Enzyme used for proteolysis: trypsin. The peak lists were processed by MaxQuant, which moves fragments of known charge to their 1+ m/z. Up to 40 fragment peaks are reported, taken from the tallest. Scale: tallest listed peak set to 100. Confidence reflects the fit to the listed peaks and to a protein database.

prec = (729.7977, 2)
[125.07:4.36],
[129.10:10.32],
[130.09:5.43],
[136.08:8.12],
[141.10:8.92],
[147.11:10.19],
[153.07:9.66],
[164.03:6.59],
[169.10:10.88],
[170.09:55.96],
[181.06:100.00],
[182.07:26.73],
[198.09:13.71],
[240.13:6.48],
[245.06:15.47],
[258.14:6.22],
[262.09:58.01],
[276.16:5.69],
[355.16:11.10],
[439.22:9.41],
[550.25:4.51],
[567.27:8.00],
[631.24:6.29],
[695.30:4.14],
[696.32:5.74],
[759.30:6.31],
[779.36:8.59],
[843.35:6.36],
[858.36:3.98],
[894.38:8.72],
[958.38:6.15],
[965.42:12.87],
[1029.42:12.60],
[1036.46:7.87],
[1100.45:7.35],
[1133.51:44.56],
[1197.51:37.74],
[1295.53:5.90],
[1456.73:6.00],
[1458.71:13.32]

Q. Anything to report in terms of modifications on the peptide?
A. Yes, it bears oxidation on M2 and oxidation on M7.

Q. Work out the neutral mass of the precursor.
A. 1457.581 Da, the result of (m/z minus 1.00728) times 2.

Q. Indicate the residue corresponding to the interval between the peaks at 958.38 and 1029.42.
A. The gap equals 71.04 and corresponds to alanine (A), which has a residue mass of 71.04.

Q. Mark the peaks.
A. 147.11 -> y(1); 276.16 -> y(2); 439.22 -> y(3); 696.32 -> y(5); 843.35 -> y(6); 958.38 -> y(7); 1029.42 -> y(8); 1100.45 -> y(9); 1197.51 -> y(10); 262.09 -> b(2); 129.10 -> y(1)-H2O; 130.09 -> y(1)-NH3; 258.14 -> y(2)-H2O; 550.25 -> y(4)-NH3; 779.36 -> y(6)-CH4SO; 894.38 -> y(7)-CH4SO; 965.42 -> y(8)-CH4SO; 1036.46 -> y(9)-CH4SO; 1133.51 -> y(10)-CH4SO; 198.09 -> b(2)-CH4SO; 245.06 -> b(2)-NH3; 240.13 -> int(PAA); 355.16 -> int(PAAD); 136.08 -> imm. Y

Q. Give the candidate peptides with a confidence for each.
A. NM(+15.99)PAADM(+15.99)EQYEK (confidence 99%)

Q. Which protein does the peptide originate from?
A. SFRICE_029165 (SFRICE_029165, A0A2H1W1C6, Spodoptera frugiperda), residues 132 to 143; the same sequence is also encoded elsewhere (other genes: 3).

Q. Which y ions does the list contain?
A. y1, y2, y3, y5, y6, y7, y8, y9 and y10.